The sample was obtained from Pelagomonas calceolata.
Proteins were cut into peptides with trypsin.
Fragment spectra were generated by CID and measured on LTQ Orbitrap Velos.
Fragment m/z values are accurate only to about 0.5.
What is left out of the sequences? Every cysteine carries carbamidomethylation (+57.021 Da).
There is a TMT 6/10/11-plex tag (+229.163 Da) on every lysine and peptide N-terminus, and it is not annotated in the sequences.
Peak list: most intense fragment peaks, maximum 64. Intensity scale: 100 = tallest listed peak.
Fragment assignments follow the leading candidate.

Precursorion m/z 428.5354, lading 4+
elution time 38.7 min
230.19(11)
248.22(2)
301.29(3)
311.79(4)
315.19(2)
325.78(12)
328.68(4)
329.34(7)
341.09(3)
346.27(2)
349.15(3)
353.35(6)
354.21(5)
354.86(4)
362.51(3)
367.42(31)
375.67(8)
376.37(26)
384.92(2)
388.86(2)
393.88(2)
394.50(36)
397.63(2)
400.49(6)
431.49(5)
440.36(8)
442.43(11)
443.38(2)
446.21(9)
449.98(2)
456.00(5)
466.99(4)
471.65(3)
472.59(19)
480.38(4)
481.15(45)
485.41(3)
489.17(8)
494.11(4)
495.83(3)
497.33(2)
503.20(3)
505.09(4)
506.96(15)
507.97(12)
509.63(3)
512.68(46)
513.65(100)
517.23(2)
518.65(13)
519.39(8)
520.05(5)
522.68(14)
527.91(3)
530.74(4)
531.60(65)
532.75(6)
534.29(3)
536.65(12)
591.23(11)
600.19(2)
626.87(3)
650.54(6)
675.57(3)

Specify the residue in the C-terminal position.
Residue: lysine (K).

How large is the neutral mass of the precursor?
1710.112 Da, found by subtracting 1.00728 from the m/z and multiplying the difference by 4.

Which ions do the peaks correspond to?
376.37 y1, 481.15 y4++, 531.60 y5++, 329.34 b1, 442.43 b2, 513.65 b3, 650.54 b4, 325.78 b4++, 446.21 b8+++, 522.68 y5-H2O++, 367.42 y2++ or b5-H2O++, 443.38 b2 isotope

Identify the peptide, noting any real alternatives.
VIAHTQVKK (99%)

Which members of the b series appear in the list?
b1, b2, b3, b4 and b8.

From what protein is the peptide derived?
50S ribosomal protein L3, chloroplastic (PCAL00307_LOCUS1041, A0A7S4E2B0), residues 241 to 249; number of other genes with the same peptide: 1.

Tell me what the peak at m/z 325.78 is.
m/z 325.78: b4++, the first 4 residues (VIAH), charge 2+.